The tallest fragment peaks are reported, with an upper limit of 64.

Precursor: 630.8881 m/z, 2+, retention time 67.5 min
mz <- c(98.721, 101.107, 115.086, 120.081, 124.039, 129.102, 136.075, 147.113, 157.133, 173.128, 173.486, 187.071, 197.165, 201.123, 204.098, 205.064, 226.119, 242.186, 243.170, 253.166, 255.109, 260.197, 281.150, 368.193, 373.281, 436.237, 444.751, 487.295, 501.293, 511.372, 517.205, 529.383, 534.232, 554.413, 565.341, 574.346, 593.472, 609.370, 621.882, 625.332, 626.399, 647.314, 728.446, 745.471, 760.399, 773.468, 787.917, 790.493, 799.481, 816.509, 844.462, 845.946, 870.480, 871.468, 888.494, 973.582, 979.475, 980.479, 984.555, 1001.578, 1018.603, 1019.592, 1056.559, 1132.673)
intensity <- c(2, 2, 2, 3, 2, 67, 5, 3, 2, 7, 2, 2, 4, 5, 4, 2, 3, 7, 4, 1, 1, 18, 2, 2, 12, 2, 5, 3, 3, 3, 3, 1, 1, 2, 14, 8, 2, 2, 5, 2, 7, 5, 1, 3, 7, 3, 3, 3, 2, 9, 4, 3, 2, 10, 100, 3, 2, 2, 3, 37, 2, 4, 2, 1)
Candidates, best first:
1) KLLRDFDIKL (0.99)
Modified residues: none | Elemental formula: C59H101N15O15 | Monoisotopic mass: 1259.7602 Da | Matched intensity: 58% | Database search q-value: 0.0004 | Protein's organism: Homo sapiens | Measured neutral mass: 1259.762 Da
Interpreted peaks: [(101.107, "a1"), (120.081, "immonium F"), (242.186, "b2"), (243.170, "y2-NH3"), (260.197, "y2"), (373.281, "y3"), (436.237, "b7-NH3²⁺"), (444.751, "b7²⁺"), (501.293, "b8²⁺"), (511.372, "b4"), (534.232, "int(RDFD)"), (565.341, "b9²⁺"), (609.370, "b5-NH3"), (621.882, "p-H2O²⁺"), (626.399, "b5"), (745.471, "a6"), (773.468, "b6"), (870.480, "b7-H2O"), (871.468, "b7-NH3"), (888.494, "b7"), (973.582, "a8"), (984.555, "b8-NH3"), (1001.578, "b8"), (1019.592, "y8"), (1132.673, "y9")]

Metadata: Sample origin: Homo sapiens. Sample conditions: run type: fraction series; strain: SK-N-MC expressing HLA-A*02:01; material: cells; health: Ewing sarcoma; treatment: interferon gamma; dose: 100 IU/mL; time: 24 h; extract: HLA class I peptides (bb7.2 immunoprecipitation); fraction: 8. Which protease was used? None; the peptides were measured undigested. Instrument: Orbitrap Fusion, HCD.